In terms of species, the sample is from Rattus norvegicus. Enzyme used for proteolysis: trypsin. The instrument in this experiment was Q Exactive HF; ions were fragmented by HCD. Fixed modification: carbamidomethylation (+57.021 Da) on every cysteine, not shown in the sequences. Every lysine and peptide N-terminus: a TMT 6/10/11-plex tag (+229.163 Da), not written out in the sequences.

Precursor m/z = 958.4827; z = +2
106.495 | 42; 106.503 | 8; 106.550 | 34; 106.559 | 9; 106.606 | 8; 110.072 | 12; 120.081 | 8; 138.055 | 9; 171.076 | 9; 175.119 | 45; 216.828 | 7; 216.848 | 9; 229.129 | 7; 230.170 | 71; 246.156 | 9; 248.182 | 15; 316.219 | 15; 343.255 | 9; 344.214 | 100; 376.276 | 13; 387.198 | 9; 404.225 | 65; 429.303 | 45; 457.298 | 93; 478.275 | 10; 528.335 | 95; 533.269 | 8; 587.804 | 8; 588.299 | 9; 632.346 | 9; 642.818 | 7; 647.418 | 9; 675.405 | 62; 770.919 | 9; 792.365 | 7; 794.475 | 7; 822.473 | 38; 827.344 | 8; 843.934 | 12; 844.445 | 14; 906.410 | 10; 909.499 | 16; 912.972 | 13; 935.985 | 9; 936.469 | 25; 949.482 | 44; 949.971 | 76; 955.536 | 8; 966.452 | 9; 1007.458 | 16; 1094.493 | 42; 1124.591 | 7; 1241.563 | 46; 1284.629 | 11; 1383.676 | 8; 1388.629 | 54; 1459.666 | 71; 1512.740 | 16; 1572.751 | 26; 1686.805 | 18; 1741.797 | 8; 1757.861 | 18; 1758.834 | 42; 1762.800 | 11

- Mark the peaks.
  m/z 175.119: y1+ +R
m/z 246.156: y2+ +A
m/z 404.225: y4+ +GT
m/z 533.269: y5+ +E
m/z 792.365: y7+ +CV
m/z 906.410: y8+ +N
m/z 1007.458: y9+ +T
m/z 1094.493: y10+ +S
m/z 1241.563: y11+ +F
m/z 1388.629: y12+ +F
m/z 1459.666: y13+ +A
m/z 1572.751: y14+ +I
m/z 344.214: b1+ +N
m/z 457.298: b2+ +I
m/z 528.335: b3+ +A
m/z 675.405: b4+ +F
m/z 822.473: b5+ +F
m/z 909.499: b6+ +S
m/z 1124.591: b8+ +TN
m/z 1284.629: b9+ +C
m/z 1512.740: b11+ +VE
m/z 229.129: y2-NH3+
m/z 387.198: y4-NH3+
m/z 316.219: a1+
m/z 429.303: a2+
m/z 794.475: a5+
m/z 949.482: precursor-H2O++
m/z 949.971: precursor-NH3++
m/z 120.081: imm. F
m/z 230.170: whole tag

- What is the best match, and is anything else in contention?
  * NIAFFSTNCVEGTAR	99%

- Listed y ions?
  y1, y2, y4, y5, y7, y8, y9, y10, y11, y12, y13 and y14.

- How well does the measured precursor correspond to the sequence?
  The calculated m/z comes out at 958.4803, for an error of +2.5 ppm.

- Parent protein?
  Sodium/potassium-transporting ATPase subunit alpha-1 (Atp1a1, P06685), residues 241 to 255.